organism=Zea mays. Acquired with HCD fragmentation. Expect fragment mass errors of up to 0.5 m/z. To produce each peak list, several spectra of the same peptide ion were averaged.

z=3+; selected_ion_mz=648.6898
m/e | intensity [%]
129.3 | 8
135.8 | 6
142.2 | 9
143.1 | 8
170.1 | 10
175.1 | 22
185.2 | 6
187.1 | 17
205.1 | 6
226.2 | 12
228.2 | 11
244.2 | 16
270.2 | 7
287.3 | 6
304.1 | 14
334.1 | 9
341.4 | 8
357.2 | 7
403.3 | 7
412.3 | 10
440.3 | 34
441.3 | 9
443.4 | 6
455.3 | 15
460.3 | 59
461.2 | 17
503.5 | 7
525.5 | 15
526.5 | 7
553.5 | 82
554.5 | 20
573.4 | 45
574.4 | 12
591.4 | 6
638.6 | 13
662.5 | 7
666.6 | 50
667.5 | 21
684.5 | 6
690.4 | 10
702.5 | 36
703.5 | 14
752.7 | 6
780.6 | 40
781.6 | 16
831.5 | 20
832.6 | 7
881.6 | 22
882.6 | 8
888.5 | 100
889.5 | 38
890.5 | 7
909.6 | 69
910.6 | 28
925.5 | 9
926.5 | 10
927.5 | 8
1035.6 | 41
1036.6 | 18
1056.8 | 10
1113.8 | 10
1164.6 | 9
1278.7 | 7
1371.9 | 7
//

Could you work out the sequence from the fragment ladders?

The precursor ion (m/z 648.6898, charge 3+) has a neutral mass of 1943.048 Da.

The y ions, taken from the C-terminus, build up from water plus a proton (19.018):
y1 175.1: +156.1 = R
y3 403.3: +228.2 = maybe D + L/I, or E + V, or M + P, or N + N; order not shown
y4 460.3: +57.0 = G
y5 573.4: +113.1 = L/I
y6 702.5: +129.1 = E
y7 831.5: +129.0 = E
y8 888.5: +57.0 = G
y9 1035.6: +147.1 = F
y10 1164.6: +129.0 = E
y11 1278.7: +114.1 = N
What is left from the last y ion to MH+: 665.4 = a gap, left open

b series from the N-terminal end, starting value H+ (1.007):
b2 270.2: +269.2 = maybe L/I + R; order not shown
b3 341.4: +71.2 = A
b4 440.3: +98.9 = V
b5 553.5: +113.2 = L/I
b6 666.6: +113.1 = L/I
b7 780.6: +114.0 = N
b8 909.6: +129.0 = E
b9 1056.8: +147.2 = F
b10 1113.8: +57.0 = G
b12 1371.9: +258.1 = tentatively E + E

The steps fix [gap 269.2]AVLLNEFGEELG[gap 228.2]R, where a mass stands for residues that they leave open. Each L may be isoleucine.

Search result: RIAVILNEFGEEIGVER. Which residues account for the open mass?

269.2 = RI (calculated 269.185)
228.2 = VE (calculated 228.111)
The whole peptide comes to 1943.048 Da, against 1943.048 measured.

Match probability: 99%
Labelled peaks: [(175.1, "y1"), (403.3, "y3"), (460.3, "y4"), (573.4, "y5"), (702.5, "y6"), (831.5, "y7"), (888.5, "y8"), (1035.6, "y9"), (1164.6, "y10"), (1278.7, "y11"), (270.2, "b2"), (135.8, "b2++"), (341.4, "b3"), (440.3, "b4"), (553.5, "b5"), (666.6, "b6"), (334.1, "b6++"), (780.6, "b7"), (909.6, "b8"), (455.3, "b8++"), (1056.8, "b9"), (1113.8, "b10"), (1371.9, "b12"), (443.4, "y4-NH3"), (684.5, "y6-H2O"), (129.3, "a1"), (525.5, "a5"), (638.6, "a6"), (441.3, "b4 M+1"), (461.2, "y4 M+1"), (554.5, "b5 M+1"), (574.4, "y5 M+1"), (667.5, "b6 M+1"), (703.5, "y6 M+1"), (781.6, "b7 M+1"), (832.6, "y7 M+1"), (889.5, "y8 M+1"), (910.6, "b8 M+1"), (1036.6, "y9 M+1")]